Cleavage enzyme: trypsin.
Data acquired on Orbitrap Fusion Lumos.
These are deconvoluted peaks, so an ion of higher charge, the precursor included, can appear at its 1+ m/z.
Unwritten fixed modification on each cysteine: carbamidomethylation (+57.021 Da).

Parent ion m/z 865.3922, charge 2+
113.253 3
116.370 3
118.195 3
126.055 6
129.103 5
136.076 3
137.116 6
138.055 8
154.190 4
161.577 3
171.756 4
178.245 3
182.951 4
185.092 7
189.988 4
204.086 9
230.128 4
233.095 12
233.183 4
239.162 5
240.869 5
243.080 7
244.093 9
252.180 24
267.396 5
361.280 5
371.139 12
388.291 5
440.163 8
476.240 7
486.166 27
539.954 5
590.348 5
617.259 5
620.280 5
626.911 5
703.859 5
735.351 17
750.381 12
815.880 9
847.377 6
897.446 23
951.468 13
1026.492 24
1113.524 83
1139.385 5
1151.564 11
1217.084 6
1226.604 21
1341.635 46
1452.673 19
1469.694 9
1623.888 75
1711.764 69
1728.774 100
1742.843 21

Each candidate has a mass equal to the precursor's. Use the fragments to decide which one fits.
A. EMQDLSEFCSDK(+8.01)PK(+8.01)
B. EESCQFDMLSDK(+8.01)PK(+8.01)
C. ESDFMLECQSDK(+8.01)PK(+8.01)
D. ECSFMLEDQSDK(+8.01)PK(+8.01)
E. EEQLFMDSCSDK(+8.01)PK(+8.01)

A, that is, EMQDLSEFCSDK(+8.01)PK(+8.01). Count of matched b and y ions: 12 for A, 3 for B, 3 for C, 3 for D and 4 for E.

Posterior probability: 0.99
Fragment ions:
137.116	y1-H2O+
233.095	a2+
243.080	b2-H2O+
244.093	int(QD)
252.180	y2+
371.139	b3-H2O+
388.291	y3+
486.166	b4-H2O+
590.348	y5+
617.259	b5+
735.351	y12++
750.381	y6+
897.446	y7+
1026.492	y8+
1113.524	y9+
1226.604	y10+
1341.635	y11+
1452.673	y12-NH3+
1469.694	y12+